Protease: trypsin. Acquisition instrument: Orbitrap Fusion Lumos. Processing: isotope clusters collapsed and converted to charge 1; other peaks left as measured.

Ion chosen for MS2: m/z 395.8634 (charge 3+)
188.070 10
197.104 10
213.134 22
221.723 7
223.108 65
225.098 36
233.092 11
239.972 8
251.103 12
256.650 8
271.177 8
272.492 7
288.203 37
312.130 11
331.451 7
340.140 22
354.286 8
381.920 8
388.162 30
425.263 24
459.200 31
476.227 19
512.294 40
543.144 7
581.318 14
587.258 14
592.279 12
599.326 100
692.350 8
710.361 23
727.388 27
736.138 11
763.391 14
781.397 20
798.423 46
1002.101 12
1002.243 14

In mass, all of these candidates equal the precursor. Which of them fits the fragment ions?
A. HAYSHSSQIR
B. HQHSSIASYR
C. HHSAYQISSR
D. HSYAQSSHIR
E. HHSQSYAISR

Answer: D
The b and y ions that match come to 3 for A, 0 for B, 0 for C, 12 for D and 0 for E.

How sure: near certain
Explained peaks:
288.203: y2
425.263: y3
213.134: y3++
512.294: y4
256.650: y4++
599.326: y5
727.388: y6
798.423: y7
225.098: b2
388.162: b3
459.200: b4
587.258: b5
271.177: y2-NH3
581.318: y5-H2O
710.361: y6-NH3
781.397: y7-NH3
197.104: a2
223.108: internal SY-CO
233.092: internal SY-H2O
251.103: internal SY
312.130: internal SSH